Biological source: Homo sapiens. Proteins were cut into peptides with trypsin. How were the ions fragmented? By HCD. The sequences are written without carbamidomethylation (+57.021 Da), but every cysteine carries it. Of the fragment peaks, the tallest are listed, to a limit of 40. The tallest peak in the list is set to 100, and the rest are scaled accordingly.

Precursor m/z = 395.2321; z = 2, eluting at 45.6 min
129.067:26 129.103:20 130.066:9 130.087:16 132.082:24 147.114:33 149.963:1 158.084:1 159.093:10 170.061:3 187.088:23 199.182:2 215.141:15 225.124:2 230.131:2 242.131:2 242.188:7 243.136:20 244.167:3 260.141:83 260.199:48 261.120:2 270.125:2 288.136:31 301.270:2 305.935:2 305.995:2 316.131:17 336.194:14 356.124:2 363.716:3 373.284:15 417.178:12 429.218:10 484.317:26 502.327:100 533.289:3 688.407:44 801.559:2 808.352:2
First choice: TWEILK 0.99
Calculated mass: 788.4432 Da
Precursor error: +8.1 ppm
Share of listed intensity explained: 82%
Peak assignments:
y1-H2O: 129.103
y1-NH3: 130.087
y1: 147.114
immonium W: 159.093
EI-CO internal: 215.141
EI-H2O internal: 225.124
y2-H2O: 242.188
EI internal: 243.136
a2: 260.141
y2: 260.199
b2-H2O: 270.125
b2: 288.136
WE internal: 316.131
y5-NH3(2+): 336.194
y3: 373.284
b3: 417.178
WEI internal: 429.218
y4-H2O: 484.317
y4: 502.327
y5: 688.407